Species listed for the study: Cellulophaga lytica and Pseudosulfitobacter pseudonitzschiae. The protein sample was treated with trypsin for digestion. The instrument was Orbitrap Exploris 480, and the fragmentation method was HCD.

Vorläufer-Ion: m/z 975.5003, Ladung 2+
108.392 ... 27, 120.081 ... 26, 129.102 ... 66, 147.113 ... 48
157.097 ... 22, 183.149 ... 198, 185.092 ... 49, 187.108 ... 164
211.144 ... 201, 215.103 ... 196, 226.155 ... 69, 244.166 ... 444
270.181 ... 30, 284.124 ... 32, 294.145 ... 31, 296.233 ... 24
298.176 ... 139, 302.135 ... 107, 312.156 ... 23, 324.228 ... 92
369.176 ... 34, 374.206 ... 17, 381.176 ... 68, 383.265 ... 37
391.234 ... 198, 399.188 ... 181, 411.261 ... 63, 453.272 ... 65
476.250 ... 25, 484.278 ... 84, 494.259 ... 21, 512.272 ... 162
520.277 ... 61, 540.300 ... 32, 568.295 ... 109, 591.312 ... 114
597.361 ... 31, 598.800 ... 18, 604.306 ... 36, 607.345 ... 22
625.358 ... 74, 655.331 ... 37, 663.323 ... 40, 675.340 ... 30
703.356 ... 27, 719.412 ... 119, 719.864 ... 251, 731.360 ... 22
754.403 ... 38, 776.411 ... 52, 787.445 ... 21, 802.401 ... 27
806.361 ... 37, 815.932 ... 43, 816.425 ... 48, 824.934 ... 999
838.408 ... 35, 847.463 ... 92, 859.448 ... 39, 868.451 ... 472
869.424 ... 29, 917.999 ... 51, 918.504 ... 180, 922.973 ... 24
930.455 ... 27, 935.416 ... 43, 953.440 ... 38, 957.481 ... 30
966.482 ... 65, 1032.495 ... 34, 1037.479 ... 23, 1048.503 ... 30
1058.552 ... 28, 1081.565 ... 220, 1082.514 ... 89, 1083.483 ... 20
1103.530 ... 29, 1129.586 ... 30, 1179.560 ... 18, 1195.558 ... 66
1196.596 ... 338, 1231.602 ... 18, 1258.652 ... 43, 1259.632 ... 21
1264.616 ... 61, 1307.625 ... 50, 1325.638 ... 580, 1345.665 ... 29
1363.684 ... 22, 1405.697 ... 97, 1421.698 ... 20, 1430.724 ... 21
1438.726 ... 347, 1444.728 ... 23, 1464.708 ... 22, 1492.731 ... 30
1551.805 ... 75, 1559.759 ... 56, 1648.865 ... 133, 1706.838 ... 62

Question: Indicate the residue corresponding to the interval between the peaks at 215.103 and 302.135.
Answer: Delta = 87.032; match: serine (S) (residue mass 87.032).

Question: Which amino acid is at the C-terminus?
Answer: K (lysine).

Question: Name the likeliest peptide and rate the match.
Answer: DVSPIIEDYAQKAEFPK - 99%

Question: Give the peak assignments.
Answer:
| m/z | ion |
|---|---|
| 147.113 | y1 |
| 244.166 | y2 |
| 391.234 | y3 |
| 520.277 | y4 |
| 591.312 | y5 |
| 719.412 | y6 |
| 847.463 | y7 |
| 918.504 | y8 |
| 1081.565 | y9 |
| 1196.596 | y10 |
| 598.800 | y10^2 |
| 1325.638 | y11 |
| 663.323 | y11^2 |
| 1438.726 | y12 |
| 719.864 | y12^2 |
| 1551.805 | y13 |
| 776.411 | y13^2 |
| 1648.865 | y14 |
| 824.934 | y14^2 |
| 868.451 | y15^2 |
| 215.103 | b2 |
| 302.135 | b3 |
| 399.188 | b4 |
| 512.272 | b5 |
| 625.358 | b6 |
| 754.403 | b7 |
| 869.424 | b8 |
| 1032.495 | b9 |
| 1103.530 | b10 |
| 1231.602 | b11 |
| 1430.724 | b13 |
| 1559.759 | b14 |
| 1706.838 | b15 |
| 129.102 | y1-H2O |
| 226.155 | y2-H2O |
| 374.206 | y3-NH3 |
| 1179.560 | y10-NH3 |
| 1307.625 | y11-H2O |
| 1421.698 | y12-NH3 |
| 815.932 | y14-H2O^2 |
| 816.425 | y14-NH3^2 |
| 859.448 | y15-H2O^2 |
| 284.124 | b3-H2O |
| 381.176 | b4-H2O |
| 494.259 | b5-H2O |
| 607.345 | b6-H2O |
| 187.108 | a2 |
| 484.278 | a5 |
| 597.361 | a6 |
| 966.482 | precursor-H2O^2 |
| 157.097 | internal SP-CO |
| 183.149 | internal PI-CO |
| 185.092 | internal SP |
| 211.144 | internal PI |
| 298.176 | internal SPI |
| 324.228 | internal PII |
| 411.261 | internal SPII |
| 453.272 | internal PIIE |
| 476.250 | internal KAEF |
| 568.295 | internal PIIED |
| 731.360 | internal PIIEDY |
| 120.081 | F immonium |

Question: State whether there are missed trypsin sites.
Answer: The missed-cleavage count is 1, with no cut after K12.

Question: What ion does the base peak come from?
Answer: The m/z 824.934 peak is y14^2, meaning the last 14 residues (PIIEDYAQKAEFPK), charge 2+.